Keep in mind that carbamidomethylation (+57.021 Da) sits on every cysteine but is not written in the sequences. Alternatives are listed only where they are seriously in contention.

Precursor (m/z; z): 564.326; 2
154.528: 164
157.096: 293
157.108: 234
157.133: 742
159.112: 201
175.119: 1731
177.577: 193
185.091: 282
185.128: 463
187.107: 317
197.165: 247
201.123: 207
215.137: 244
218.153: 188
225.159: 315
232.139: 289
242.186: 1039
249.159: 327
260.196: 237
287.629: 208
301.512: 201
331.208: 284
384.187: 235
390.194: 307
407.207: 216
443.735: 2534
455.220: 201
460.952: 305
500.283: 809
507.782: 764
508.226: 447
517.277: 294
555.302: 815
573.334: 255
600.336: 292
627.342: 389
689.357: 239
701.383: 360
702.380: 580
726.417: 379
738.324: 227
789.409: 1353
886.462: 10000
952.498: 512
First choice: LKPSEELVGR, 99%
PTMs: none
Elemental formula: C49H86N14O16
Calculated mass: 1126.6346 Da
Share of listed intensity explained: 67%
Backbone bonds with an ion: 8 of 9
Source protein: Alkyl hydroperoxide reductase C (ahpC1, O66779)
Organism: Aquifex aeolicus
Precursor neutral mass: 1126.637 Da
Termini: one end was not made by the enzyme
Peak identities: int VG 157.10, y1-H2O 157.11, y1 175.12, int PS 185.09, b2-NH3 225.16, y2 232.14, b2 242.19, y3 331.21, y8++ 443.74, y9++ 507.78, y5 573.33, y6 702.38, y7 789.41, y8 886.46

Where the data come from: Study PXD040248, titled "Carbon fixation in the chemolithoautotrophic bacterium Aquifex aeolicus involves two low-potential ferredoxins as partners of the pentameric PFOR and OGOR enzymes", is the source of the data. Material from Aquifex aeolicus was analysed. Proteolytic enzyme: trypsin. Instrument and fragmentation method: Q Exactive, HCD.